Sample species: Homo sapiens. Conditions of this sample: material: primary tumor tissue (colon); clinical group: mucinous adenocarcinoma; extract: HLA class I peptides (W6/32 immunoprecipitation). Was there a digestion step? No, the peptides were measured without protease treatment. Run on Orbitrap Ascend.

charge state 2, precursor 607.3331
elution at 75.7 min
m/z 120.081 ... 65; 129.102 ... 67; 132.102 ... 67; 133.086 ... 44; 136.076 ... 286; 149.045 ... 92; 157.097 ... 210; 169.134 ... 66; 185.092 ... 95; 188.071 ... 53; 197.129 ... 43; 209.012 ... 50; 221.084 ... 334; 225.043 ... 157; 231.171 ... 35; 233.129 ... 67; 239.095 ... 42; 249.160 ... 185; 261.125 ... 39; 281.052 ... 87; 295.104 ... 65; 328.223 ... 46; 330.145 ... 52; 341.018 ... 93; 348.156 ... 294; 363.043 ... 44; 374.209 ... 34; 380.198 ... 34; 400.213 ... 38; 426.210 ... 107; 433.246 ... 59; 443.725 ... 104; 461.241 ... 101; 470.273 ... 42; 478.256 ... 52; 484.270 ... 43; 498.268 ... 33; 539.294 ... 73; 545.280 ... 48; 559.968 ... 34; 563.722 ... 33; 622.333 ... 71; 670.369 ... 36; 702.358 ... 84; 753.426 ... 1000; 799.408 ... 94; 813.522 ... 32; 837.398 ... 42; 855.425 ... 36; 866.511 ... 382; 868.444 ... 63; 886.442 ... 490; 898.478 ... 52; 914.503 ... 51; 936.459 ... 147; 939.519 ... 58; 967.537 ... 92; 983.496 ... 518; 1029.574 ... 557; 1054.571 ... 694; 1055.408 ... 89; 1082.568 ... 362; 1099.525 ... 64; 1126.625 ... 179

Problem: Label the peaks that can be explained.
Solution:
132.102,y1
136.076,imm(Y)
157.097,a2
169.134,int. PV-CO
185.092,b2
197.129,int. PV
231.171,y2
233.129,int. PY-CO
261.125,int. PY
328.223,y3
330.145,b3-H2O
348.156,b3
374.209,int. PYL
426.210,int. PRGD
433.246,a4
443.725,b8 2+
461.241,b4
622.333,int. PRGDPV
753.426,y7
866.511,y8
886.442,b8
983.496,b9
1029.574,y9
1054.571,a10
1082.568,b10
1126.625,y10

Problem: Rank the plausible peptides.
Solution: SPYLPRGDPVL
Confidence: 99%